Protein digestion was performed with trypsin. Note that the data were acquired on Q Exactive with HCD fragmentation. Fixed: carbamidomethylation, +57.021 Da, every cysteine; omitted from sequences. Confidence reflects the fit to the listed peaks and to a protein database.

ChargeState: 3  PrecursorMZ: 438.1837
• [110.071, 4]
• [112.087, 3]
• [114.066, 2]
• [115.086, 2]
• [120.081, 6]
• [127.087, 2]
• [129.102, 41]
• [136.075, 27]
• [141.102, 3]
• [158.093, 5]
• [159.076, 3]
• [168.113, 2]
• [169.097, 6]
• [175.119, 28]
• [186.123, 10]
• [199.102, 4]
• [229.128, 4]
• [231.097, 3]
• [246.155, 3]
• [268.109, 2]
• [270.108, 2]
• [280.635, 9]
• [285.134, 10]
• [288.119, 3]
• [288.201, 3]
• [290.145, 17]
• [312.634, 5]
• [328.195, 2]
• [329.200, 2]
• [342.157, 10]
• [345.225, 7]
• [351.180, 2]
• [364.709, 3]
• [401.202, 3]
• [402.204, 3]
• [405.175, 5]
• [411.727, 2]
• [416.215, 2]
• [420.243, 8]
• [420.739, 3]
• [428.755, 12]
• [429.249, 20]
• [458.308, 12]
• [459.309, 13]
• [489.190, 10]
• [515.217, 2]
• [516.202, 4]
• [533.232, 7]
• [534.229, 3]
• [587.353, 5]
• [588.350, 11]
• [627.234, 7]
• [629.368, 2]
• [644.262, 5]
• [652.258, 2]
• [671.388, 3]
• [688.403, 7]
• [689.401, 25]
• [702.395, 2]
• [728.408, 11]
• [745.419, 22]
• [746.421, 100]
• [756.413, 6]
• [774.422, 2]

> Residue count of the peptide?
It has 10 residues.

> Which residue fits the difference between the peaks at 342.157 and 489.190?
The gap comes to 147.033. The residue that fits is methionine (M) with oxidation, residue mass 147.035.

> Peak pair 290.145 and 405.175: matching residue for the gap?
Delta = 115.030; match: aspartate (D) (residue mass 115.027).

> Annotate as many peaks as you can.
110.071 is imm H; 112.087 is imm R-NH3; 120.081 is imm F; 136.075 is imm Y; 158.093 is y1-NH3; 175.119 is y1; 285.134 is b2; 290.145 is y2; 342.157 is b3; 405.175 is y3; 489.190 is b4; 515.217 is y4-H2O; 516.202 is y4-NH3; 533.232 is y4; 644.262 is y5-NH3; 652.258 is b5

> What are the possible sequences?
FHGM(ox)YQQDDR
Confidence: confident

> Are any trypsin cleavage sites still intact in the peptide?
None.

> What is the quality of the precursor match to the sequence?
Expected m/z 438.1840; deviation -0.7 ppm.

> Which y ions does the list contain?
y1, y2, y3 and y4.

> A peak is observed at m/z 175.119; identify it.
The m/z 175.119 peak is y1, meaning the last residue (R), charge 1+.